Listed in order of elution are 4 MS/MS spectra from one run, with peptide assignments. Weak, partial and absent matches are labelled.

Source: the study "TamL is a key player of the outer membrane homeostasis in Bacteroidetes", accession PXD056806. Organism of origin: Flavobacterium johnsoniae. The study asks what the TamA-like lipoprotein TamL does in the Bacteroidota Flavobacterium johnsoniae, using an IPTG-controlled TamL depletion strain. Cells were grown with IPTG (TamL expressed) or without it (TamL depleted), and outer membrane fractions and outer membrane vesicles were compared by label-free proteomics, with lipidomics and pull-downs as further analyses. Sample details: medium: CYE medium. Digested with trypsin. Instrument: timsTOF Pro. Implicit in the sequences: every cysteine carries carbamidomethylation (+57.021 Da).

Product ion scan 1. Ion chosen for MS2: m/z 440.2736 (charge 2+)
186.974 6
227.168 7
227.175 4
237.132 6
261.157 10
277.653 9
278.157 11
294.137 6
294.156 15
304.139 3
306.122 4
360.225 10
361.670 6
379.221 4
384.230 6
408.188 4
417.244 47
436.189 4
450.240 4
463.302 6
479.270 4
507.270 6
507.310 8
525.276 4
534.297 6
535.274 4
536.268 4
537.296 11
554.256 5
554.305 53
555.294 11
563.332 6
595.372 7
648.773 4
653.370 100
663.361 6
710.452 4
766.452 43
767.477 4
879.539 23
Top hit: ILVHGVGGK
Certainty: confident, 99%
Cleavages seen: 6 of 8
Order taken from the database: G7-K9
What each peak is: y3 at 261.157 | y4 at 360.225 | y5 at 417.244 | y6 at 554.305 | y6²⁺ at 277.653 | y7 at 653.370 | y8 at 766.452 | b2 at 227.175 | b4 at 463.302 | parent at 879.539 | int VHG at 294.156

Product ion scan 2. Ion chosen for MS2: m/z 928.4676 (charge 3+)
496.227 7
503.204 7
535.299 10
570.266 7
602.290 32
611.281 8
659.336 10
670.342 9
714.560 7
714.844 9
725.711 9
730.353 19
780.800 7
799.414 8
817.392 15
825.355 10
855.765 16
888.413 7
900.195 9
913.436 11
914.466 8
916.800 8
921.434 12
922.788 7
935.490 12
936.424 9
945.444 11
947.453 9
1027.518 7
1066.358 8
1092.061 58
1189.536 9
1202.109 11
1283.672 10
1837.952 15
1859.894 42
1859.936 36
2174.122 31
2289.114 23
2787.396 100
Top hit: AFYLDPEKYLVQKEEISQPSENR
Certainty: probable, 90%
Cleavages seen: 7 of 22
Species: Flavobacterium johnsoniae
Order taken from the database: A1-F2, Y3-L4, P6-V11, Q12-I16, P19-R23
What each peak is: y5 at 602.290 | y6 at 730.353 | y7 at 817.392 | y18 at 2174.122 | y19 at 2289.114 | y21³⁺ at 855.765 | b11²⁺ at 670.342 | b17²⁺ at 1027.518 | y8-NH3 at 913.436 | b8-NH3 at 947.453 | parent-NH3³⁺ at 922.788

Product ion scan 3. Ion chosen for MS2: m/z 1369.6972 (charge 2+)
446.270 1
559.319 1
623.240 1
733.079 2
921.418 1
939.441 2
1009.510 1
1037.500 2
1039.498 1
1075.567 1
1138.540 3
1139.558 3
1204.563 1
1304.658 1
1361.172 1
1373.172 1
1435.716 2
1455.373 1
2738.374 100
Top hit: YITDM[+15.9949]GGIAVTPSIPEVQQEFASLR
Certainty: possible, 60%
What each peak is: y4 at 446.270 | b10 at 1037.500 | b11 at 1138.540 | b14 at 1435.716 | parent-NH3²⁺ at 1361.172 | parent at 2738.374

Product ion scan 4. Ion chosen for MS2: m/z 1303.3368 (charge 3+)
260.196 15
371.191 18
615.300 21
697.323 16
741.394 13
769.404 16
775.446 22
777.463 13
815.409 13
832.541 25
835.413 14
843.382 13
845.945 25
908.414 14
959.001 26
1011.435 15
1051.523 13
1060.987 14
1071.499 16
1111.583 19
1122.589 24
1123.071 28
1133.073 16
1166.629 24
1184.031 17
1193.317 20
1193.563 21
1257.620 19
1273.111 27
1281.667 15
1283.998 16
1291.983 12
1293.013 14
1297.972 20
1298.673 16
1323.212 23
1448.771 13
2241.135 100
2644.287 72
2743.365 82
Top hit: GTGTIANNNPLIVVDGMPLNGGLNQVNMNDVESISVLK
Certainty: possible, 60%
What each peak is: y2 at 260.196 | y7 at 775.446 | y18²⁺ at 959.001 | y21 at 2241.135 | b7 at 615.300 | b9 at 843.382 | b12 at 1166.629 | int VVDG at 371.191